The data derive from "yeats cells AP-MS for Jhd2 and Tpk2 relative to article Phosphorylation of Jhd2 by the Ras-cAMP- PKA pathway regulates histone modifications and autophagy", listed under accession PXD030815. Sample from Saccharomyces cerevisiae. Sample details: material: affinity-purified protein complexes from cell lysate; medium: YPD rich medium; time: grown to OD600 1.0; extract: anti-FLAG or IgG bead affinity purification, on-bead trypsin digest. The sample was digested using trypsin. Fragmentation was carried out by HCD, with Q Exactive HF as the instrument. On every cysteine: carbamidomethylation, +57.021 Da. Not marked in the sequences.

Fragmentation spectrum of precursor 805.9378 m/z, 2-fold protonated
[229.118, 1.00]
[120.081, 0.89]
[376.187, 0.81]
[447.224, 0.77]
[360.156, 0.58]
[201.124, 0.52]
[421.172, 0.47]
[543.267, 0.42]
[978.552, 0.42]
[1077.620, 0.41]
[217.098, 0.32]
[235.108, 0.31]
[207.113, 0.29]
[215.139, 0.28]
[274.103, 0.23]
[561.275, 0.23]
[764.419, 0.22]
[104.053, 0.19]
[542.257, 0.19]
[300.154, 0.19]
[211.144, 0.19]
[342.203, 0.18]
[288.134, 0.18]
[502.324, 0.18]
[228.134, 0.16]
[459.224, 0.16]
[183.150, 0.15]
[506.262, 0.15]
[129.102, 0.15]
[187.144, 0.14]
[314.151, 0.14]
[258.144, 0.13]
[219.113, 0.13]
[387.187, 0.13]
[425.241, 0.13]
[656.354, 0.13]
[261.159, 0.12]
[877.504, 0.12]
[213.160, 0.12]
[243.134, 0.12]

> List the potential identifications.
* FSADIVTLFDLIEK [99%]

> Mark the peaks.
imm(F) (120.081); y1-H2O+ (129.102); a2+ (207.113); b2-H2O+ (217.098); b2+ (235.108); y2-H2O+ (258.144); internal-SAD (274.103); b3-H2O+ (288.134); internal-ADI (300.154); internal-DLI (342.203); internal-LFD (376.187); internal-SADI (387.187); b4+ (421.172); y4+ (502.324); y6+ (764.419); y7+ (877.504); y8+ (978.552); y9+ (1077.620)

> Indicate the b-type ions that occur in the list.
b2 and b4.

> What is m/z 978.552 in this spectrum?
m/z 978.552, ion y8+, the last 8 residues (TLFDLIEK), charge 1+.